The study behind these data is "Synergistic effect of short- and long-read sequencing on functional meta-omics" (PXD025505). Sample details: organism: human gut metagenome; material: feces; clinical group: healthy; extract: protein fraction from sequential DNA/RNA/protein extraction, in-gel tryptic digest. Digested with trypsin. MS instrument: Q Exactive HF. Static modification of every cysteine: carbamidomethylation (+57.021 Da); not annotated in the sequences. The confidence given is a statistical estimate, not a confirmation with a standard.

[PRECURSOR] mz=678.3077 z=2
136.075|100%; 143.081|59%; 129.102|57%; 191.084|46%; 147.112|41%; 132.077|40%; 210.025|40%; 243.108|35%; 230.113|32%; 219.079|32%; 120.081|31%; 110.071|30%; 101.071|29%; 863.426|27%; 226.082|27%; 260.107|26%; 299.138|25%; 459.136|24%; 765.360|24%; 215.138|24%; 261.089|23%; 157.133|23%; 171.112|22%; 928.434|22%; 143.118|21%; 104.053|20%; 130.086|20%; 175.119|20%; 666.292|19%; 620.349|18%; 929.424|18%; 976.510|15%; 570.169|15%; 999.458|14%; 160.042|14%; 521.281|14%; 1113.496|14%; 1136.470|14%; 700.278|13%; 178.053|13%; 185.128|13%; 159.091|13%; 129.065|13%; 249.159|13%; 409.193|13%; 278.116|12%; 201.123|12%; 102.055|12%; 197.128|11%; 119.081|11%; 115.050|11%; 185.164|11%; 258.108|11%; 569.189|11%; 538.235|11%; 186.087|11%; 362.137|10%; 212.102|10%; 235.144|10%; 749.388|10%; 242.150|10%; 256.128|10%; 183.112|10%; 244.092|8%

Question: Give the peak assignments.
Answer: y(1) = 147.112, y(3) = 409.193, y(4) = 538.235, y(5) = 666.292, y(6) = 765.360, y(8) = 999.458, y(9) = 1113.496, b(2) = 243.108, y(1)-H2O = 129.102, y(1)-NH3 = 130.086, b(2)-NH3 = 226.082, imm(Q) = 101.071, imm(E) = 102.055, imm(M) = 104.053, imm(Y) = 136.075

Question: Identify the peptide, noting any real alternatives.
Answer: {"NQNAYVQEMMK": "secure"}

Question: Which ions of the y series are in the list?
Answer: y1, y3, y4, y5, y6, y8 and y9.

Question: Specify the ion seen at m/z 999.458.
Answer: You are looking at y(8) at m/z 999.458, which corresponds to the last 8 residues (AYVQEMMK), charge 1+.

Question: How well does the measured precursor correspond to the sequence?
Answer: Compared with the calculated m/z (678.3078), the error amounts to -0.1 ppm.